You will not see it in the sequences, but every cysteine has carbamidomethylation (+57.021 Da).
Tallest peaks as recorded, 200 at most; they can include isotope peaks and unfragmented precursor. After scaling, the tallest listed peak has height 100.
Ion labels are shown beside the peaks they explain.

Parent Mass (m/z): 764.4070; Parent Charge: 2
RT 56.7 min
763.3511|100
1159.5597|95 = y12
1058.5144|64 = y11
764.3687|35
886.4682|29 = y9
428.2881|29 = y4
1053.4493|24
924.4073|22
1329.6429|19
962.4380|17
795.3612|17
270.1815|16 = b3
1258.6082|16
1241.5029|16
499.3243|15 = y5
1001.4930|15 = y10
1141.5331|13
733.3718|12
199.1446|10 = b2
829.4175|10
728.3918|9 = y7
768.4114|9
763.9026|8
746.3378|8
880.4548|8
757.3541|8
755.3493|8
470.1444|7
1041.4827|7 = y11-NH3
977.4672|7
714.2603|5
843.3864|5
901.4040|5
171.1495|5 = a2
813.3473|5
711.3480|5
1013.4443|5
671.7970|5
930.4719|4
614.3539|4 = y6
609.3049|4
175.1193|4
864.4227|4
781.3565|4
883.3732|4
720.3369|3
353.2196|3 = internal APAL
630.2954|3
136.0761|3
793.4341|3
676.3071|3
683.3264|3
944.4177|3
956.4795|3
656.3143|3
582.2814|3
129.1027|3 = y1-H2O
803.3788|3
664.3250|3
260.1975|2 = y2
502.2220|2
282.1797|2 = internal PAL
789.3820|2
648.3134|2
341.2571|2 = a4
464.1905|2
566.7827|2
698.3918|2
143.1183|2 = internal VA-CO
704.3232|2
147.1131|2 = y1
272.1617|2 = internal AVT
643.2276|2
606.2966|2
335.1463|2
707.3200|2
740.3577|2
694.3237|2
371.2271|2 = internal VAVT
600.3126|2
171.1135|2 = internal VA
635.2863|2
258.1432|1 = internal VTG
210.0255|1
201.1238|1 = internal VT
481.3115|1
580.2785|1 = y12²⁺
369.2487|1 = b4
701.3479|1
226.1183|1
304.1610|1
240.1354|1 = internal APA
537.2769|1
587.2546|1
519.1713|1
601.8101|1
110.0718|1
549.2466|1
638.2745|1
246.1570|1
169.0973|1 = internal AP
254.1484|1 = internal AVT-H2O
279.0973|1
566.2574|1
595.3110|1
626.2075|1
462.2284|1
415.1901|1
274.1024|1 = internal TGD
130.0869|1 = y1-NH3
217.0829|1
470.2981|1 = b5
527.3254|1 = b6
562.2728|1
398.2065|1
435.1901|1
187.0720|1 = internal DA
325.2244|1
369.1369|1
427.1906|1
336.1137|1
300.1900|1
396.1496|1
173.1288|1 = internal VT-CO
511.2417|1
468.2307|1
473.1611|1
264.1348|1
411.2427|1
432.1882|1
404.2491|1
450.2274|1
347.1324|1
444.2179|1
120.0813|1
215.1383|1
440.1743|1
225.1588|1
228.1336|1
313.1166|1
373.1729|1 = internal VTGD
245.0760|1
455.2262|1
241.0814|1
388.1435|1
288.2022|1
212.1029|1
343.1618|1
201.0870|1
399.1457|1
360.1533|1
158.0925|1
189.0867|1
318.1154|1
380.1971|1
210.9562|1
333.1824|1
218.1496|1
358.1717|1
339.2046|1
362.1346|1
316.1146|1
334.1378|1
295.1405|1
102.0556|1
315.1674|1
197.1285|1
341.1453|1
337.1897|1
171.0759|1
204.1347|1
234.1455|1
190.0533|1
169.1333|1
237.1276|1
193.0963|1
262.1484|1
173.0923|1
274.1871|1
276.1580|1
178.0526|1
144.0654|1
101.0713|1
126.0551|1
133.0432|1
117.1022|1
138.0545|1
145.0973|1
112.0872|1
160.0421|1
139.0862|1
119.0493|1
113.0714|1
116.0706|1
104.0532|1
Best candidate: VVAVTGDGTNDAPALK (almost certain, 99%)
Monoisotopic mass: 1526.7940 Da
Precursor error: +3.5 ppm
Organism: Toxoplasma gondii
Neutral mass: 1526.799 Da

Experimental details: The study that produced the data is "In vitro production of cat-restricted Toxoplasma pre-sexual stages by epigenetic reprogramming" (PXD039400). The study covers Homo sapiens and Toxoplasma gondii RH. Conditions of this sample: strain: RH AP2XII-1 mAID / AP2XI-2 mAID; material: infected human foreskin fibroblast cells; genotype: AP2XII-1 and AP2XI-2 conditional double knockdown (auxin-inducible degron); treatment: indole-3-acetic acid (AP2 depletion); time: 48 h; medium: DMEM with 10% fetal bovine serum. Protein cleavage by trypsin. Recorded on Q Exactive HF.